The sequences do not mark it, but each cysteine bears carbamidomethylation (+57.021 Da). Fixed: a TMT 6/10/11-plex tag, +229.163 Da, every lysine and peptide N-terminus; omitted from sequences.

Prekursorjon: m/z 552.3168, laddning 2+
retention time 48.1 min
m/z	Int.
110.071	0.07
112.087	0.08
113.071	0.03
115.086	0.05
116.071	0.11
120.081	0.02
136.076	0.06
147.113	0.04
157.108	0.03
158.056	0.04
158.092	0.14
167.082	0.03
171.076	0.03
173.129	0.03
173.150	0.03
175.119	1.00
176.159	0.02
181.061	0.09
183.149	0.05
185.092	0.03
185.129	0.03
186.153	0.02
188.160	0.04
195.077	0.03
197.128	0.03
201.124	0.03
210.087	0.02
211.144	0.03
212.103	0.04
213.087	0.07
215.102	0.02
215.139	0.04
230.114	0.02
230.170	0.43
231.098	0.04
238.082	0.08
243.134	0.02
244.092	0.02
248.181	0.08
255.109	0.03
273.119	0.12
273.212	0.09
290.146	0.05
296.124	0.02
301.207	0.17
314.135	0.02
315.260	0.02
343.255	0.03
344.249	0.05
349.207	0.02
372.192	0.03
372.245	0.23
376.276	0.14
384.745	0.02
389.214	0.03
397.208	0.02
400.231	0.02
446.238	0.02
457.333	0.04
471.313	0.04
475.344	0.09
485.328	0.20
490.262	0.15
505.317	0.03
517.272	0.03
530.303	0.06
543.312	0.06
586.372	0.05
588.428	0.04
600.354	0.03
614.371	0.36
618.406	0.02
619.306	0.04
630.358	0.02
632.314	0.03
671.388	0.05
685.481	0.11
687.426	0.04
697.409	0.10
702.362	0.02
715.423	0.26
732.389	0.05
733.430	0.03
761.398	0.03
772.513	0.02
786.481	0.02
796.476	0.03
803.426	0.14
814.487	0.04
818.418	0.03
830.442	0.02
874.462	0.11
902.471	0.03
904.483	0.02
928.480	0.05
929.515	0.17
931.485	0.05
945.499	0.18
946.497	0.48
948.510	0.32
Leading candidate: AALETVDR - almost certain
Calculated mass: 1102.6185 Da
Explained intensity: 57%
Backbone bonds with an ion: 7 of 7
Protein match: Serine/threonine-protein kinase mTOR (MTOR, P42345)
Protein positions: 1134-1141
Neutral mass: 1102.619 Da
Order not fixed by the main ion series: none
Labelled peaks:
175.119 → y1 +R
290.146 → y2 +D
389.214 → y3 +V
490.262 → y4 +T
619.306 → y5 +E
732.389 → y6 +L
803.426 → y7 +A
301.207 → b1 +A
372.245 → b2 +A
485.328 → b3 +L
614.371 → b4 +E
715.423 → b5 +T
814.487 → b6 +V
929.515 → b7 +D
157.108 → y1-H2O
158.092 → y1-NH3
273.119 → y2-NH3
372.192 → y3-NH3
697.409 → b5-H2O
796.476 → b6-H2O
273.212 → a1
344.249 → a2
457.333 → a3
586.372 → a4
687.426 → a5
543.312 → p-H2O++
173.129 → int. TV-CO
185.129 → int. AL
201.124 → int. TV
213.087 → int. ET-H2O
215.102 → int. VD
215.139 → int. LE-CO
231.098 → int. ET
243.134 → int. LE
112.087 → Imm-R-NH3
230.170 → whole tag

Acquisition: The sample under study is from Homo sapiens. Enzyme used for proteolysis: trypsin. The data were collected using HCD fragmentation.